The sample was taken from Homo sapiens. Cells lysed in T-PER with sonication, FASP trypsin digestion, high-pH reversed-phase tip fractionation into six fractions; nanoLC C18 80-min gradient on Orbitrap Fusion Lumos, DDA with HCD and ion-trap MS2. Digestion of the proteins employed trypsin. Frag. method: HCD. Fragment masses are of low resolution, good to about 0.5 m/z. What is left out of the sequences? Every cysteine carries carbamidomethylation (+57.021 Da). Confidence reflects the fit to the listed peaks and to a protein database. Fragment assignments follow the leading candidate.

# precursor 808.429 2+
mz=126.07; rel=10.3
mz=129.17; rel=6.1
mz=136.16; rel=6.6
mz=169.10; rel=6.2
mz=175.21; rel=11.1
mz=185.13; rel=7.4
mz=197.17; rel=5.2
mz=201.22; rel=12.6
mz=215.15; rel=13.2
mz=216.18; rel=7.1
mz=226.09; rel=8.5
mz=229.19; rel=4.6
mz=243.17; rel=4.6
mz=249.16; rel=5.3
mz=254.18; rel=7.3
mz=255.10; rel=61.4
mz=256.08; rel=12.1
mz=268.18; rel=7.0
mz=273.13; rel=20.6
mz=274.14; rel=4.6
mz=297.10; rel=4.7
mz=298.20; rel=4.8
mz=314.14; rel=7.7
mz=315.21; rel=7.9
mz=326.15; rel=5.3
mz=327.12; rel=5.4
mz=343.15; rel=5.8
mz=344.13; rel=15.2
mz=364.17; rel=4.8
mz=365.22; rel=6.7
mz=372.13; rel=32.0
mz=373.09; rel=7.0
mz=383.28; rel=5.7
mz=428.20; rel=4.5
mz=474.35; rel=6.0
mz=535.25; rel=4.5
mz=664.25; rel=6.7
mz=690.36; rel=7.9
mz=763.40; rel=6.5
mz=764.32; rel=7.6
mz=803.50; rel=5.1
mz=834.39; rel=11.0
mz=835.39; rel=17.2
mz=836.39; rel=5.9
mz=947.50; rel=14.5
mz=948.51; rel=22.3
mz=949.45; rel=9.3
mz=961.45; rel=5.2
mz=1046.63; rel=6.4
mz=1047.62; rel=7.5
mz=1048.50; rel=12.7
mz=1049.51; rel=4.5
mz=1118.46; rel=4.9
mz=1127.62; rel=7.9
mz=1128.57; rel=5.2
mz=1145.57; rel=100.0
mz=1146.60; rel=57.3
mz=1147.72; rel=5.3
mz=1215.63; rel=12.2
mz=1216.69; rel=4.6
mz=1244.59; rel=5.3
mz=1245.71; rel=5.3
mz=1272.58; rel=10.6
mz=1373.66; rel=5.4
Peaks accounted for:
175.21	y1
255.10	b2-H2O
273.13	b2
344.13	a3
372.13	b3
373.09	b3 isotope
474.35	y4
690.36	y6
803.50	y7
961.45	y9
1048.50	y10
1049.51	y10 isotope
1127.62	y11-H2O
1145.57	y11
1146.60	y11 isotope
1244.59	y12
1245.71	y12 isotope
Matches:
#1 [Acetyl]-TEVVPSSALSEVSLR [0.99]
Elemental formula: C69H118N18O26; Theoretical neutral mass: 1614.8465 Da; Matched intensity: 50%; Bonds covered: 9 of 14; Observed mass: 1614.843 Da; Residues whose order the peaks leave open: T1-E2, S7-A8, S10-E11, V12-L14